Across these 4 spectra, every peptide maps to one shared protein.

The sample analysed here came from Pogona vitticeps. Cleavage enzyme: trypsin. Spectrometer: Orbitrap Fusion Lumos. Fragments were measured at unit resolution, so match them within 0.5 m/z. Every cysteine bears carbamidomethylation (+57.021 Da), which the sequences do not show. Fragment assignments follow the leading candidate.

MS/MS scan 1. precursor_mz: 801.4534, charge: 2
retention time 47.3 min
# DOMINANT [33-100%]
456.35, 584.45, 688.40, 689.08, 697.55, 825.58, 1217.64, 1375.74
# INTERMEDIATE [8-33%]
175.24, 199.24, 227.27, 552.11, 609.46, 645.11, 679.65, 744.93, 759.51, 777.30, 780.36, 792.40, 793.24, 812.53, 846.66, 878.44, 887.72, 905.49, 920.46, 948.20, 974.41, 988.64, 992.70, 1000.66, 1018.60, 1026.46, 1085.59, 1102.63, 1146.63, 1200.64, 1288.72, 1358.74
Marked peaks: 175.24 = y1 +R, 456.35 = y4 +PAI, 584.45 = y5 +Q, 697.55 = y6 +I, 825.58 = y7 +K, 988.64 = y8 +Y, 1102.63 = y9 +N, 552.11 = y9^2, 1217.64 = y10 +D, 609.46 = y10^2, 1288.72 = y11 +A, 645.11 = y11^2, 1375.74 = y12 +S, 688.40 = y12^2, 744.93 = y13^2 +I, 227.27 = b2 +II, 777.30 = b7, 905.49 = b8 +K, 1018.60 = b9 +I, 1146.63 = b10 +Q, 1085.59 = y9-NH3, 1200.64 = y10-NH3, 1358.74 = y12-NH3, 1000.66 = b9-H2O, 199.24 = a2, 792.40 = p-H2O^2
Peptide matches: {"IISADNYKIQPAIR": "high"}

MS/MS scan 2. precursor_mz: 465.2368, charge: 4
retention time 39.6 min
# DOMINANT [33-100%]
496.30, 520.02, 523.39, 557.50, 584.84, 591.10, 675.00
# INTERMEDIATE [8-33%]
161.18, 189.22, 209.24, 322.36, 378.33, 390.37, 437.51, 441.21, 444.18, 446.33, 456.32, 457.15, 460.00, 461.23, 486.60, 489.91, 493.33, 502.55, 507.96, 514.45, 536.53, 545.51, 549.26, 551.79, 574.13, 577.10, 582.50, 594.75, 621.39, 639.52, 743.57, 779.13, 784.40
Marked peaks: 378.33 = y3 +ACK, 493.33 = y4 +D, 621.39 = y5 +K, 784.40 = y6 +Y, 514.45 = y8^2 +DK, 639.52 = y10^2 +IH, 675.00 = y11^2 +A, 743.57 = y12^2 +H, 496.30 = y12^3, 779.13 = y13^2 +A, 520.02 = y13^3, 557.50 = y14^3 +L, 591.10 = y15^3 +T, 189.22 = b2 +ST, 161.18 = a2
Peptide matches: {"STLAHAIHDKYKDACK": "high"}

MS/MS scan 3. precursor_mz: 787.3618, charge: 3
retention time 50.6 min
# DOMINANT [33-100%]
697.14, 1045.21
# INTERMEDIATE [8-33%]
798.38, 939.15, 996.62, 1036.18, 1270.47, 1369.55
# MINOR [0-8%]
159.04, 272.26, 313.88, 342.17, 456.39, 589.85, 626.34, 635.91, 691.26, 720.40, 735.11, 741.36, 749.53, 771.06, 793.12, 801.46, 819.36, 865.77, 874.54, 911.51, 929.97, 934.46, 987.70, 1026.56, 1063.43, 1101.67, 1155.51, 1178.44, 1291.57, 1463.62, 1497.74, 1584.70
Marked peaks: 626.34 = y4, 313.88 = y4^2, 741.36 = y5 +D, 798.38 = y6 +G, 911.51 = y7 +L, 1026.56 = y8 +D, 1155.51 = y9 +E, 1270.47 = y10 +D, 1369.55 = y11 +V, 1497.74 = y12 +K, 749.53 = y12^2, 1584.70 = y13 +S, 793.12 = y13^2, 874.54 = y14^2 +Y, 939.15 = y15^2 +E, 996.62 = y16^2 +D, 1045.21 = y17^2 +P, 697.14 = y17^3, 1101.67 = y18^2 +I, 159.04 = b2 +SA, 272.26 = b3 +I, 929.97 = y15-H2O^2, 1036.18 = y17-H2O^2
Peptide matches: {"SAIPDEYSKVDEDLGDYCKR": "high"}

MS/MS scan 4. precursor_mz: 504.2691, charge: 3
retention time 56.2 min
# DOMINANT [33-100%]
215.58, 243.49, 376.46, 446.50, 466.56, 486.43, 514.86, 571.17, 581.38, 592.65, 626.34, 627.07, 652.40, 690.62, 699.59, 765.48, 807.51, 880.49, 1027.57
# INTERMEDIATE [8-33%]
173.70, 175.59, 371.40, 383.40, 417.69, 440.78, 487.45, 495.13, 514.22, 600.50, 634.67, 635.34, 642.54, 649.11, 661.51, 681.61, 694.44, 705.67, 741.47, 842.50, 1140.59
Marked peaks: 581.38 = y4, 652.40 = y5 +A, 765.48 = y6 +I, 383.40 = y6^2, 880.49 = y7 +D, 440.78 = y7^2, 1027.57 = y8 +F, 1140.59 = y9 +L, 571.17 = y9^2, 634.67 = y10^2 +Q, 699.59 = y11^2 +E, 842.50 = b7-NH3, 514.22 = y8^2 or b9-H2O^2
Peptide matches: {"LEQLFDIADKYR": "high"}

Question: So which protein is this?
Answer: 2',3'-cyclic-nucleotide 3'-phosphodiesterase (CNP, A0A6J0V362).

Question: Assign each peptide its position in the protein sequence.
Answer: STLAHAIHDKYKDACK (105-120), IISADNYKIQPAIR (121-134), SAIPDEYSKVDEDLGDYCKR (135-154), LEQLFDIADKYR (171-182).

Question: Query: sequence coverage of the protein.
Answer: Sequence coverage is 13% (62 of 464 residues).